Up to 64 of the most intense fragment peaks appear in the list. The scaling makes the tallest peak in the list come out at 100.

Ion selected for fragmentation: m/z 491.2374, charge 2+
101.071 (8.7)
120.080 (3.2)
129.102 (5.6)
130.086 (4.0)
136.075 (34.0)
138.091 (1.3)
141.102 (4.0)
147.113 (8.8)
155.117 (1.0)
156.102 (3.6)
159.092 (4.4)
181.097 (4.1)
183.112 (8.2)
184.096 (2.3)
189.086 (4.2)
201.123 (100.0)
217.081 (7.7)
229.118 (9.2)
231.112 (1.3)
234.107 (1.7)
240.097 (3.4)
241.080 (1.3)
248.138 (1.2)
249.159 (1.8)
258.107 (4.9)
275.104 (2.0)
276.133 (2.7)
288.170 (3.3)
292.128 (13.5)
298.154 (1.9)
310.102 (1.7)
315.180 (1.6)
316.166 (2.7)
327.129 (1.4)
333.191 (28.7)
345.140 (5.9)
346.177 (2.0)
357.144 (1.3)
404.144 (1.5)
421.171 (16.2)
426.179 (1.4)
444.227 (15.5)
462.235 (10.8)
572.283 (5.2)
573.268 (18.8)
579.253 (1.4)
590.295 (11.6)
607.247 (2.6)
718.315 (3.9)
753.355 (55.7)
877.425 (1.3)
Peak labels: 201.12 (a2) | 753.36 (y5) | 136.08 (Imm-Y) | 333.19 (y2) | 573.27 (y4-NH3) | 421.17 (int YQE) | 444.23 (y3-H2O) | 292.13 (int YQ) | 590.30 (y4) | 462.24 (y3) | 229.12 (b2) | 147.11 (y1) | 101.07 (Imm-Q) | 129.10 (y1-H2O) | 572.28 (y4-H2O) | 258.11 (int QE) | 159.09 (Imm-W) | 130.09 (y1-NH3) | 240.10 (int QE-H2O) | 316.17 (y2-NH3) | 607.25 (int YQEW) | 315.18 (y2-H2O)
Peptide: DLYQEWK
Est. probability: 0.99
Could also be: -
Mods: none | Chemical formula: C46H64N10O14 | Theoretical neutral mass: 980.4603 Da | Precursor error: -0.1 ppm | Share of listed intensity explained: 82% | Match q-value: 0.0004 | Precursor neutral mass: 980.460 Da

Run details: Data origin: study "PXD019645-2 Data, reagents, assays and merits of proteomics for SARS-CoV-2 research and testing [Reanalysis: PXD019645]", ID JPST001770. Digestion enzyme: trypsin. Instrument: Orbitrap Fusion Lumos.